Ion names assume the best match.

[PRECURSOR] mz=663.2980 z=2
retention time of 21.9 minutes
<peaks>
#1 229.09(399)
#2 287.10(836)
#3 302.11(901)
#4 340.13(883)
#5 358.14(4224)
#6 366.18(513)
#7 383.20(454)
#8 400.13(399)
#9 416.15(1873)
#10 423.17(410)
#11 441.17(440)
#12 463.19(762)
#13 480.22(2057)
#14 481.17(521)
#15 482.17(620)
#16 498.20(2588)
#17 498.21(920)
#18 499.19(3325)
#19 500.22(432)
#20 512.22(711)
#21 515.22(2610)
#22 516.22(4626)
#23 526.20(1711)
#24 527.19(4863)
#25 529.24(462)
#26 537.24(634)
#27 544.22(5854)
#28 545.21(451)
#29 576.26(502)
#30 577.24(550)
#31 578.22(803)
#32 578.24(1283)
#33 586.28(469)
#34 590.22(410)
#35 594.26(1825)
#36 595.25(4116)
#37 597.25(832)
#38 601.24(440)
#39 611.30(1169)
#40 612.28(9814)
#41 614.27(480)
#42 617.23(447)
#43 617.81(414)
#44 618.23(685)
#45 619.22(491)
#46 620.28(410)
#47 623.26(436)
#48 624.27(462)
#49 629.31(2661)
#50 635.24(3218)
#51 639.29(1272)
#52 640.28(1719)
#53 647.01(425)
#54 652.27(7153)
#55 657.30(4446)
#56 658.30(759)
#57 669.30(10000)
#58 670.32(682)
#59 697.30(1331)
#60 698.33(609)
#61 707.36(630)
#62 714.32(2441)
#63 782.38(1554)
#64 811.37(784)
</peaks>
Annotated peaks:
515.22  y5
612.28  y6
669.30  y7
782.38  y8
358.14  b3
544.22  b4
657.30  b5
714.32  b6
811.37  b7
287.10  y3-NH3
498.20  y5-NH3
595.25  y6-NH3
652.27  y7-NH3
340.13  b3-H2O
526.20  b4-H2O
527.19  b4-NH3
639.29  b5-H2O
697.30  b6-NH3
516.22  a4
629.31  a5
366.18  internal-GPPN
529.24  internal-NDWI
Candidate: QNDWIGPPNNNG (90%)
Modifications: none | Molecular formula: C56H80N18O20 | Explained intensity: 68% | Bond coverage: 5 of 11 | Measured neutral mass: 1324.581 Da | Order taken from the database: Q1-D3, P8-G12

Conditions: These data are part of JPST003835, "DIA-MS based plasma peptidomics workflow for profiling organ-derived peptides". The biological material was derived from Mus musculus. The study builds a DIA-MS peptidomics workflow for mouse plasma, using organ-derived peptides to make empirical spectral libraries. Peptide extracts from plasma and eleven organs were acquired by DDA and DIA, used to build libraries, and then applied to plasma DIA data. Sample details: material: pancreas; extract: endogenous peptide extract. Prep note: protease digestion skipped. The data come from timsTOF HT.